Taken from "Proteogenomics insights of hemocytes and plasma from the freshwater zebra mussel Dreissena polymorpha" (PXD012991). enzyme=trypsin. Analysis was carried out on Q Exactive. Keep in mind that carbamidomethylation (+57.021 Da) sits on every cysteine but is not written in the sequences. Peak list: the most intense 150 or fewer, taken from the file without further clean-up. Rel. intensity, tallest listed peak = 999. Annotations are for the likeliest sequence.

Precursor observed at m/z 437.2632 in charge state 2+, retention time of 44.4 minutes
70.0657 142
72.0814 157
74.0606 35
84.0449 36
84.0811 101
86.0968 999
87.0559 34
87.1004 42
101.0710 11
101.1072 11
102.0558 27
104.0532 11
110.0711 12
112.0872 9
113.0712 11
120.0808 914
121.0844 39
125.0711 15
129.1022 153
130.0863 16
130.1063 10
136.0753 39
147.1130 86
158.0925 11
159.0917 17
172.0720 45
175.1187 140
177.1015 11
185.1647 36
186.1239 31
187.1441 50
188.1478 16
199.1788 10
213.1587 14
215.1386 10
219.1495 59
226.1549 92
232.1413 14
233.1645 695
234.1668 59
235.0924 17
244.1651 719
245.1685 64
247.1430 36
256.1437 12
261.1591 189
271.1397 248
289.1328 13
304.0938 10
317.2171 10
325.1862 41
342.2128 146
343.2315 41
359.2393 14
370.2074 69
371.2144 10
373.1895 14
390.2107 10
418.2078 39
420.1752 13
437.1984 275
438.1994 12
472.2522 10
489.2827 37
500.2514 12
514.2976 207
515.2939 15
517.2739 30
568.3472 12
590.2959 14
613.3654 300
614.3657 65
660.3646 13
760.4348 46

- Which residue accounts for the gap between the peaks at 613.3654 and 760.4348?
  Here the gap is 147.0694, a match for phenylalanine (F) with its residue mass of 147.0684.

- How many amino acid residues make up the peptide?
  Number of residues: 8.

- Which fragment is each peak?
  y1: 147.1130
y2: 244.1651
y3: 343.2315
y5: 514.2976
y6: 613.3654
y7: 760.4348
b2: 261.1591
y1-H2O: 129.1022
y1-NH3: 130.0863
y2-H2O: 226.1549
b3-H2O: 342.2128
a2: 233.1645
internal GN: 172.0720
internal FV-CO: 219.1495
internal FV: 247.1430
internal VGN: 271.1397
internal VGNV: 370.2074
internal FVGN: 418.2078
imm. P: 70.0657
imm. V: 72.0814
imm. K-NH3: 84.0811
imm. L/I: 86.0968
imm. N: 87.0559
imm. K: 101.1072
imm. F: 120.0808
imm. L/I M+1: 87.1004
imm. F M+1: 121.0844
y1-H2O M+1: 130.1063
a2 M+1: 234.1668
y2 M+1: 245.1685
internal VGNV M+1: 371.2144
y6 M+1: 614.3657

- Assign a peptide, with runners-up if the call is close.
  #1 LFVGNVPK - 0.99

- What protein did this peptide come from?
  RRM domain-containing protein (DPMN_181080, A0A9D4DDS2), residues 275 to 282.

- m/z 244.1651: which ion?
  At m/z 244.1651: y2, corresponding to the last 2 residues (PK), charge 1+.